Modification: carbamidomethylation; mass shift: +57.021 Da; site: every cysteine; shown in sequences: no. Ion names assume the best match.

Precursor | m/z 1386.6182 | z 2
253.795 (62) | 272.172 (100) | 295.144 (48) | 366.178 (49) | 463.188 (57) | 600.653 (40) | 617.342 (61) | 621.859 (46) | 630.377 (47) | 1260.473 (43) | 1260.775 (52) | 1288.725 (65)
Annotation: y(2) (272.172), y(5) (617.342), b(2) (295.144), b(3) (366.178)
Peptide call: FFAIQFFGECYSGPNM[Oxidation]ENPFTPR (60%); alternatively something else (40%)

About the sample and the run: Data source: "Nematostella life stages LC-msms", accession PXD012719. Source organism: Nematostella vectensis. Protein digestion was performed with trypsin. Setup: Q Exactive, HCD.